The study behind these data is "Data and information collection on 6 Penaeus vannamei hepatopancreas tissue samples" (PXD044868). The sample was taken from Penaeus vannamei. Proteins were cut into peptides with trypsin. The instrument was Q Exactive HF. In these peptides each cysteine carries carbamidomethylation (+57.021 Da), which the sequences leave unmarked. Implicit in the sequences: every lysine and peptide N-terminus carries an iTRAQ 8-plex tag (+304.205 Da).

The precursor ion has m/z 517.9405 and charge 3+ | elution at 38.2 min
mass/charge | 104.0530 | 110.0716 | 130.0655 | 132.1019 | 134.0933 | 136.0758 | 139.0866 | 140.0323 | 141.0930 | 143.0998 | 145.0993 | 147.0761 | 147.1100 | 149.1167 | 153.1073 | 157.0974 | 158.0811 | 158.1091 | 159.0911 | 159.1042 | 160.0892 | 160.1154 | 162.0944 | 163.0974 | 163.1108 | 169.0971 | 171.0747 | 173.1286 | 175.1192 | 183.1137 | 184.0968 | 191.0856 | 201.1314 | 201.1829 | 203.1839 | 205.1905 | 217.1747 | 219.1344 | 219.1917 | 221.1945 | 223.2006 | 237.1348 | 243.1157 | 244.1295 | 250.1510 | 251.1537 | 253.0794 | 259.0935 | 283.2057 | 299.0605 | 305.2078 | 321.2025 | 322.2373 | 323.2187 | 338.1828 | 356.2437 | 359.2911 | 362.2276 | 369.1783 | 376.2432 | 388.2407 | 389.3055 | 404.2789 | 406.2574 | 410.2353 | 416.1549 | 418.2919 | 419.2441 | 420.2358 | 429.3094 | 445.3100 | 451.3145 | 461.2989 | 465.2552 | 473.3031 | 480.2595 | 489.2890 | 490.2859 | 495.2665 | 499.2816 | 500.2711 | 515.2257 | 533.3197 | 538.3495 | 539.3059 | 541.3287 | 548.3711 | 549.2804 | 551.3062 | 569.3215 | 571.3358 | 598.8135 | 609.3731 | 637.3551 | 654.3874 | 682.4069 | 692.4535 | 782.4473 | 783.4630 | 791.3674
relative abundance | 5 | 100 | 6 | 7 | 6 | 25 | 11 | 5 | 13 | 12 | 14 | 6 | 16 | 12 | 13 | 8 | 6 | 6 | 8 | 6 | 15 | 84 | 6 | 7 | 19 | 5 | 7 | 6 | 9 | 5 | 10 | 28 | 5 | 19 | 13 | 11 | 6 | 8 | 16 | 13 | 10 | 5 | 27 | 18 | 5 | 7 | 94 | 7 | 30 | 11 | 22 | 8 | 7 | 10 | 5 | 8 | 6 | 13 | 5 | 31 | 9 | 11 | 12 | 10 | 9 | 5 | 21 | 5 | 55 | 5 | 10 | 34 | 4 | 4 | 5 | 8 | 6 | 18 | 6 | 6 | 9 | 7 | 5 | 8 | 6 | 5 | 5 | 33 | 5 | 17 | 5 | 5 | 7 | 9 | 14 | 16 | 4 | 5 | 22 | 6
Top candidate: TYLHYDVHSL, probability 0.90
Modified residues: only the fixed ones | Elemental formula: C65[13C]7H106N17[15N]O20 | Bond coverage: 8 of 9 | Precursor neutral mass: 1550.800 Da | Peptide ends: one end was not made by the enzyme
Fragment assignments: 110.0716 imm H, 549.2804 b6 2+, 136.0758 imm Y, 569.3215 b2, 682.4069 b3, 406.2574 b1, 410.2353 b4 2+, 219.1344 y2, 132.1019 y1, 338.1828 y3-H2O, 598.8135 b7 2+, 551.3062 b2-H2O, 541.3287 a2